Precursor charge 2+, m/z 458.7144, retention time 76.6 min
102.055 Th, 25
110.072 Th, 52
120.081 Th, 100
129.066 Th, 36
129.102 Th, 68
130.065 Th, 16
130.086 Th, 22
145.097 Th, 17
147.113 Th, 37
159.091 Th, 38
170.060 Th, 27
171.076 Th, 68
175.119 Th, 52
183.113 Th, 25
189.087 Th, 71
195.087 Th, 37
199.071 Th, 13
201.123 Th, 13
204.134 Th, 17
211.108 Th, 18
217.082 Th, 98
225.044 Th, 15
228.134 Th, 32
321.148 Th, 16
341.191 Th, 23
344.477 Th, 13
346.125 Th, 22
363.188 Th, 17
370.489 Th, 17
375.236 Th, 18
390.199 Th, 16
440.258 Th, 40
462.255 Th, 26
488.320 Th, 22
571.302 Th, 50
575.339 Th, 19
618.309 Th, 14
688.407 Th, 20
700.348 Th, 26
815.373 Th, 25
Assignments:
- 102.055: Imm-E
- 110.072: Imm-H
- 129.102: y(1)-H2O
- 130.086: y(1)-NH3
- 147.113: y(1)
- 189.087: a(2)
- 199.071: b(2)-H2O
- 217.082: b(2)
- 341.191: y(3)
- 346.125: b(3)
- 440.258: y(4)
- 571.302: y(5)
- 700.348: y(6)
- 815.373: y(7)
Candidate: TDEMVGHK (confidence 99%)
PTMs: none
Molecular formula: C37H61N11O14S
From protein: Small ribosomal subunit protein uS19 (rpsS, P0A7U5)
Precursor neutral mass: 915.414 Da
Termini: one end was not made by the enzyme

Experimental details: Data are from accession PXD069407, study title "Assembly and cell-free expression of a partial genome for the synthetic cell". A multicistronic plasmid carrying several genes relevant to a synthetic cell, forming a partial minimal genome, was expressed in the recombinant PURE cell-free system. Sample conditions: material: cell-free expression reaction (PURE system); time: 16 h at 37 °C; extract: tryptic digest. Peptides were produced with trypsin as the protease. These spectra were measured on Q Exactive.